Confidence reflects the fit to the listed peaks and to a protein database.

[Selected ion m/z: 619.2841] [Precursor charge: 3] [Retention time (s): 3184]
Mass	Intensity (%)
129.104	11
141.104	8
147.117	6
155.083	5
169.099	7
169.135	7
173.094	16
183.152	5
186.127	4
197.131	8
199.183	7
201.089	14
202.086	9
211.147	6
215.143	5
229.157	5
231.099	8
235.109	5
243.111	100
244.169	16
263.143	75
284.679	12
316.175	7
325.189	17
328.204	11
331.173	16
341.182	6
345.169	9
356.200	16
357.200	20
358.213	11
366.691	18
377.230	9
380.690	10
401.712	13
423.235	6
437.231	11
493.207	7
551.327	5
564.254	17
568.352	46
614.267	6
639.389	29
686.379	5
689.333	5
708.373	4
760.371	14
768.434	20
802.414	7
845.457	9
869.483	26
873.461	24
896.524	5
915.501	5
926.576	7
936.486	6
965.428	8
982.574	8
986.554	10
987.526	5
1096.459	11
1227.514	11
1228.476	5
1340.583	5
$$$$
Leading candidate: AEMALLMMDEDEDSKK (about even)
Annotation: y9 at 1096.459 | y11 at 1340.583 | b2 at 201.089 | b7 at 760.371 | y1-18 at 129.104 | a2 at 173.094

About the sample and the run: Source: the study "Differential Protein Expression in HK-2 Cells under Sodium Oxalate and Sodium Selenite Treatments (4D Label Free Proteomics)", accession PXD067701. Organism(s): Homo sapiens. Recorded for this sample: strain: HK-2; material: cells. Protein cleavage by trypsin. For these measurements the instrument was Q Exactive and fragmentation was done by HCD.